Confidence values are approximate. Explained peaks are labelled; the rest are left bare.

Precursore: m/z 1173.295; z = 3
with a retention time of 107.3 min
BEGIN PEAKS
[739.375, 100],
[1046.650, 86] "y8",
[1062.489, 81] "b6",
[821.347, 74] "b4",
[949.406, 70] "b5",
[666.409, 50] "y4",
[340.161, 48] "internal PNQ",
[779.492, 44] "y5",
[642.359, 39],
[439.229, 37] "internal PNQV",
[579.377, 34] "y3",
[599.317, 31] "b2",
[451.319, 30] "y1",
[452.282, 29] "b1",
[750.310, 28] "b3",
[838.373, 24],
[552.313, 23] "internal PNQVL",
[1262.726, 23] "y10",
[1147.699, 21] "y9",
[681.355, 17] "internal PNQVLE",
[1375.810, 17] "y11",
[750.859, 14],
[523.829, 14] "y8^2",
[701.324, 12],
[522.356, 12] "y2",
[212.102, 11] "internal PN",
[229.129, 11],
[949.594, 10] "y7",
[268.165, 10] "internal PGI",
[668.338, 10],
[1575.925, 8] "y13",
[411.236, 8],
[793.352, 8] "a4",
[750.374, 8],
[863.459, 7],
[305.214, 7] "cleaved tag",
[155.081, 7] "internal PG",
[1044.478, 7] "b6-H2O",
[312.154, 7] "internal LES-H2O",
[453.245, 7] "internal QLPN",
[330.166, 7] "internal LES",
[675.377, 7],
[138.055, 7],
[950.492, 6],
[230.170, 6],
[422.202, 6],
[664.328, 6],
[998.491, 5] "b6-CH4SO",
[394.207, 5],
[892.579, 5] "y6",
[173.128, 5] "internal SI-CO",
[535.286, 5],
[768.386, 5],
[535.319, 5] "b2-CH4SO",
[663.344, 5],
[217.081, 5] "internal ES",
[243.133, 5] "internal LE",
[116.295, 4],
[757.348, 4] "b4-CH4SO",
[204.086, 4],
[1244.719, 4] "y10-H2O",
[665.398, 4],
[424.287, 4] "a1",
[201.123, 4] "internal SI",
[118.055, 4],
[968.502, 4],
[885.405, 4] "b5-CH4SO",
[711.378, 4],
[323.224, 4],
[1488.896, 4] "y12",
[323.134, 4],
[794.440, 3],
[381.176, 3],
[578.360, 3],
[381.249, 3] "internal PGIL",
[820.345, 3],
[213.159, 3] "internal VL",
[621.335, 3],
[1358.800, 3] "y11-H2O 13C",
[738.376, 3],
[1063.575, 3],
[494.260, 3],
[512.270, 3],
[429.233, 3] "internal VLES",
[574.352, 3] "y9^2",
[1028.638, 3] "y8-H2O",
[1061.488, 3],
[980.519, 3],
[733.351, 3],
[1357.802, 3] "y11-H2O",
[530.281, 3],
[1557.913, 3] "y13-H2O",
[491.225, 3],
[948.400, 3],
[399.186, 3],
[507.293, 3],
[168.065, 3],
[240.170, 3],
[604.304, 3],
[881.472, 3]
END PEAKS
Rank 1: (+304.21)-FM(+15.99)C(+47.98)AQLPNQVLESISIIDTPGILSGAK(+304.21)
Estimated confidence: 90%
Elemental formula: C142[13C]14H259N33[15N]4O49S2; Calculated monoisotopic mass: 3516.8705 Da; Matched intensity: 71%; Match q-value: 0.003; Residues whose order the peaks leave open: P7-I14

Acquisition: Material from Homo sapiens was analysed. Digestion: trypsin. Data were collected with HCD fragmentation on Orbitrap Exploris 480.